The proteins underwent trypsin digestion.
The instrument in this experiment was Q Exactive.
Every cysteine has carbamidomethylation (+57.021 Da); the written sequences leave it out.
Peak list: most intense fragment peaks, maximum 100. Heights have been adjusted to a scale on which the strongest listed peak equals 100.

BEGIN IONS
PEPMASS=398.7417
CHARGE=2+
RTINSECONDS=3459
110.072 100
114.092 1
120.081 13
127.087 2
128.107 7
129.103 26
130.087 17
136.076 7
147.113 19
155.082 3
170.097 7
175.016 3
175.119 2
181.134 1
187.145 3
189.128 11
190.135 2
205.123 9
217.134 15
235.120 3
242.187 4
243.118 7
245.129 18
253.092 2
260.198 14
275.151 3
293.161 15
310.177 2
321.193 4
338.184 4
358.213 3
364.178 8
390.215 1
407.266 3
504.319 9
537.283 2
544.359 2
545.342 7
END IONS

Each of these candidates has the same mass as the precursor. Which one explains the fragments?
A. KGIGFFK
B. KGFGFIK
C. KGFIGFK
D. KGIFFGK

KGFGFIK, candidate B. The counts of b and y ions that match are 1 for A, 5 for B, 1 for C and 1 for D.

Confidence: 0.90
Identified fragments: imm F = 120.081, y1-H2O = 129.103, y1-NH3 = 130.087, y1 = 147.113, y2-H2O = 242.187, y2 = 260.198, b4 = 390.215, y3 = 407.266, b5 = 537.283